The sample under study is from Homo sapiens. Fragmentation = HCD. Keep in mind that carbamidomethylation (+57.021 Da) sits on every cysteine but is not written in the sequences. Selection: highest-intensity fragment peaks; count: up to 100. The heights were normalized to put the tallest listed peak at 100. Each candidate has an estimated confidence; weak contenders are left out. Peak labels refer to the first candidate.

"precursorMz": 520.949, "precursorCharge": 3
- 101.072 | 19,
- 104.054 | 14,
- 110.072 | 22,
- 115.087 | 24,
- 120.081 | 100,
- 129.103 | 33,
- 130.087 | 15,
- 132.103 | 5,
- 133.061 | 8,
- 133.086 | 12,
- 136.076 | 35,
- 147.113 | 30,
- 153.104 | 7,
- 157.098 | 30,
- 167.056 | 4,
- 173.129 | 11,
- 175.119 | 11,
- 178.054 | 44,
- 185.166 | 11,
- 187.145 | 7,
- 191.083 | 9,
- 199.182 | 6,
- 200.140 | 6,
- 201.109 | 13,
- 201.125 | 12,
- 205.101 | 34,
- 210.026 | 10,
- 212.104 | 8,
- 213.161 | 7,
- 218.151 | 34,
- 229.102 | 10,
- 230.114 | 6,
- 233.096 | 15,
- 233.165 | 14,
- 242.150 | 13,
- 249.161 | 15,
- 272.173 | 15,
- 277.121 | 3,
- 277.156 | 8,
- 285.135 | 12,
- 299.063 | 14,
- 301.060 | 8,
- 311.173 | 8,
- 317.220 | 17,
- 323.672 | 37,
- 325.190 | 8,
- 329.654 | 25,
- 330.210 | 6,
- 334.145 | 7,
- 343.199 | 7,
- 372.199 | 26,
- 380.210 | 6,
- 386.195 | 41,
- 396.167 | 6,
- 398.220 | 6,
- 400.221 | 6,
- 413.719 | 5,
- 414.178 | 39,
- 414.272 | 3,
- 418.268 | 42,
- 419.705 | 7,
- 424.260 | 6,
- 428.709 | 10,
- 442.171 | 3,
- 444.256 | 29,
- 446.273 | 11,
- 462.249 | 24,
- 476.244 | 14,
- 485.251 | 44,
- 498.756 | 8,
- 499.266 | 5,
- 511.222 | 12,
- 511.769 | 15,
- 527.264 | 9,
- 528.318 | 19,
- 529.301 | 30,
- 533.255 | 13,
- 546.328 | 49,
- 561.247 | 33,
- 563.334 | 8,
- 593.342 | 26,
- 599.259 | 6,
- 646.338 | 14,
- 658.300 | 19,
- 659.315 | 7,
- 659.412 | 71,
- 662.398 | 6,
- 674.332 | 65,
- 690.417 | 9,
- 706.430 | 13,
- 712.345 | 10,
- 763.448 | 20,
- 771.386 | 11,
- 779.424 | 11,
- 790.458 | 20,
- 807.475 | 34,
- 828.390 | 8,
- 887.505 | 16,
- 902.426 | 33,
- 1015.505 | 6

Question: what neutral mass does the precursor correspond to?
1559.825 Da, from (m/z − 1.00728) × 3.

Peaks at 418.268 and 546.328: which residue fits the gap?
Difference 128.060, in line with glutamine (Q) (residue mass 128.059).

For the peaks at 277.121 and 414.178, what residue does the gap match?
A residue mass of 137.059, that of histidine (H), matches the observed gap of 137.057.

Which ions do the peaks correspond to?
y1 +K 147.11
y2 +A 218.15
y3 +V 317.22
y4 +T 418.27
y5 +Q 546.33
y6 +L 659.41
y6^2 330.21
y7 +M 790.46
y8 +P 887.51
y8^2 444.26
b2 +FE 277.12
b3 +H 414.18
b4 +F 561.25
b5 +L 674.33
b6 +P 771.39
b6^2 386.20
b7 +M 902.43
b8 +L 1015.51
y1-18 129.10
y1-17 130.09
y2-18 200.14
y2-17 201.13
y5-18 528.32
y5-17 529.30
b3-18 396.17
a4 533.26
a5 646.34
int QT-18 212.10
int PM 229.10
int QT 230.11
int LQ 242.15
int HF 285.14
int LQT-18 325.19
int LQT 343.20
int HFL 398.22
int QTVA 400.22
int EHFL 527.26
immonium Q 101.07
immonium M 104.05
immonium H 110.07
immonium F 120.08

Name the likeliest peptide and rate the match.
FEHFLPMLQTVAK (0.99)

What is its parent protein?
Myosin light polypeptide 6 (MYL6, P60660), residues 67 to 79.

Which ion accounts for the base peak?
At m/z 120.081: immonium F, corresponding to the immonium ion of phenylalanine.